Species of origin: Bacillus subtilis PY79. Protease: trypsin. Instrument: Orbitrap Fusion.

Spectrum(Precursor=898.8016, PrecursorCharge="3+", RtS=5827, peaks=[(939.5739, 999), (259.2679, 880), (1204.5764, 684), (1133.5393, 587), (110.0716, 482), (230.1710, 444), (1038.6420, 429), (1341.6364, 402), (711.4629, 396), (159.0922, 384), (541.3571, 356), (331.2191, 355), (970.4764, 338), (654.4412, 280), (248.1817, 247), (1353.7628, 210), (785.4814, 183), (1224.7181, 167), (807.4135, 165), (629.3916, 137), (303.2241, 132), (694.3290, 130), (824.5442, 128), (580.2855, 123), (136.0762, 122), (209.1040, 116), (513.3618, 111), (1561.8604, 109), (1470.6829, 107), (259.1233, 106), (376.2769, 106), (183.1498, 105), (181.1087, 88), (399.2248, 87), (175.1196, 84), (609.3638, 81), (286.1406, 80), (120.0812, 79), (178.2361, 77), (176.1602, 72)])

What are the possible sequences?
[TMT6plex]-TPILGLDVWEHAYYLNYQNR - confident, 99%

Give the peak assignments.
939.5739: b7+
1204.5764: y9+
1133.5393: y8+
110.0716: immonium H
230.1710: intact tag
1038.6420: b8+
1341.6364: y10+
711.4629: b5+
159.0922: immonium W
541.3571: b3+
331.2191: b1+
970.4764: y7+
654.4412: b4+
1353.7628: b10+
1224.7181: b9+
807.4135: y6+
303.2241: a1+
694.3290: y5+
824.5442: b6+
580.2855: y4+
136.0762: immonium Y
209.1040: internal HA
513.3618: a3+
1561.8604: b12+
1470.6829: y11+
181.1087: internal HA-CO
399.2248: internal LGLD
175.1196: y1+
609.3638: internal PILGLD
286.1406: internal GLD

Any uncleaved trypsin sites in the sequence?
Missed cleavages: none.

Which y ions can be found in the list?
y1, y4, y5, y6, y7, y8, y9, y10 and y11.